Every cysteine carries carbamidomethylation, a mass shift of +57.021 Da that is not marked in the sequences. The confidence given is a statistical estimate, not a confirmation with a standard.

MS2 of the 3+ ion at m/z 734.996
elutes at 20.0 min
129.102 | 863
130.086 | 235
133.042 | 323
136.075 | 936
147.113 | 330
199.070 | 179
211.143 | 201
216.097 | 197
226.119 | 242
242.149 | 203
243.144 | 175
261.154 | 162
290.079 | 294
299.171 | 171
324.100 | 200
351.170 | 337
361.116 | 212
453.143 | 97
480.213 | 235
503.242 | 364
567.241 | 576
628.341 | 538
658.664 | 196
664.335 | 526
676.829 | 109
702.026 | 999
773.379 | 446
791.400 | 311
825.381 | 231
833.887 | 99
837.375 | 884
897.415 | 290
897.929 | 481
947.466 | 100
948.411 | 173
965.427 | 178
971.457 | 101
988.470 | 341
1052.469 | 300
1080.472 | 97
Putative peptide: NKGTNIYCEASQGNVSEGM[Oxidation]K
Certainty: almost certain
Calculated mass: 2201.9681 Da
Explained intensity: 69%
Bonds covered: 11 of 19
Source protein: Oncostatin-M-specific receptor subunit beta (OSMR, Q99650)
Precursor neutral mass: 2201.966 Da
Annotation: 136.075 immonium Y | 837.375 y8 | 129.102 y1-H2O | 567.241 y5 | 628.341 b6 | 773.379 b7-H2O | 503.242 y5-CH4SO | 988.470 y10-CH4SO | 351.170 y3 | 147.113 y1 | 133.042 immonium C(cam) | 791.400 b7 | 1052.469 y10 | 290.079 int(CE) | 226.119 b2-NH3 | 480.213 y4 | 130.086 y1-NH3 | 361.116 int(CEA) | 324.100 int(YC) | 216.097 int(TN) | 965.427 y9 | 243.144 b2 | 948.411 y9-NH3 | 453.143 int(YCE) | 1080.472 b9

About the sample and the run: Sample from Homo sapiens. The experiment used HCD for fragmentation.